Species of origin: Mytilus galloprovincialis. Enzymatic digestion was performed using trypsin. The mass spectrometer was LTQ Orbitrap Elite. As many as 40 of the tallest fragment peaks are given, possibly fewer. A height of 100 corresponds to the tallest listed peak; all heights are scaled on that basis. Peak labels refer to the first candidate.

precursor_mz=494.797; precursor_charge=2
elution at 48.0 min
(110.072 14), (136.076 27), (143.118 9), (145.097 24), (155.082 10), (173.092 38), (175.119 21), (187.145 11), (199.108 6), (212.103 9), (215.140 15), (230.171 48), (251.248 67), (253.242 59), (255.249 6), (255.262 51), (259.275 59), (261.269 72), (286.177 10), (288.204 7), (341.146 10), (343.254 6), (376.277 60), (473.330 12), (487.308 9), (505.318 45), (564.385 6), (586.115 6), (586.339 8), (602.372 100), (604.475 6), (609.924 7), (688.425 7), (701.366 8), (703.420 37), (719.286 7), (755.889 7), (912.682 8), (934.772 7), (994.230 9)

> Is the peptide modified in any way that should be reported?
Yes: a TMT 6/10/11-plex tag on K7.

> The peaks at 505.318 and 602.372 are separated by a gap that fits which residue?
The distance between the peaks is 97.054, which fits the residue mass of proline (P), 97.053.

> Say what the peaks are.
145.10 a2
155.08 b2-H2O
173.09 b2
230.17 tag ion
286.18 b3
376.28 y1
487.31 y2-H2O
505.32 y2
602.37 y3
703.42 y4

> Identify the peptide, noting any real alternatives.
TAITPEK(+229.16)
How sure: 98%
Alternatives: -

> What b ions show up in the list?
b2 and b3.

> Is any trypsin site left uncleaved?
None present.

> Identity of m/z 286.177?
m/z 286.177 is assigned as b3, that is, the first 3 residues (TAI), charge 1+.